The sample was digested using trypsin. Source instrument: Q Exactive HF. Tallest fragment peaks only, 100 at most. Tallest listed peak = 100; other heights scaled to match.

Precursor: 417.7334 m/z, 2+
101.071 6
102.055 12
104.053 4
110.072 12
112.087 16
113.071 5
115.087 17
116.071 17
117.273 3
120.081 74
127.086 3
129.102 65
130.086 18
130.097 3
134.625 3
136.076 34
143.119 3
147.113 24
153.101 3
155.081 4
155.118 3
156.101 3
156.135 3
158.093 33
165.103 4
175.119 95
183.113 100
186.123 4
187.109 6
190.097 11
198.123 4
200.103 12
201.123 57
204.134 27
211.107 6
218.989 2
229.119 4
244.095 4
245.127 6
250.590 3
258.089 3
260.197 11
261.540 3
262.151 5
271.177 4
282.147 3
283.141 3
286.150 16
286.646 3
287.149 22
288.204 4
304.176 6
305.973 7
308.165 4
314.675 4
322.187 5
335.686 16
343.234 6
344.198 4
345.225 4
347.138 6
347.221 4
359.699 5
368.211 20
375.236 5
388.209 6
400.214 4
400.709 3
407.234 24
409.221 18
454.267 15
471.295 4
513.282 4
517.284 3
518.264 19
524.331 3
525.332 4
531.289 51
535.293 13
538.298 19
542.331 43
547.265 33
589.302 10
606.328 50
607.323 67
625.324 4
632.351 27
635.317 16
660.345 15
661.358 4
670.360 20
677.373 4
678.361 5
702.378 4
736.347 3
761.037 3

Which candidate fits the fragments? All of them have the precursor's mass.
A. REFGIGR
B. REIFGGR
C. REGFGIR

Option C. How many b and y ions match? 5 for A, 4 for B and 7 for C.

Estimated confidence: highly likely, 90%
Marked peaks: 102.055 immonium E | 112.087 immonium R-NH3 | 120.081 immonium F | 158.093 y(1)-NH3 | 175.119 y(1) | 271.177 y(2)-NH3 | 286.150 b(2) | 288.204 y(2) | 345.225 y(3) | 409.221 prec-NH3²⁺ | 547.265 b(5) | 632.351 a(6) | 660.345 b(6) | 678.361 y(6)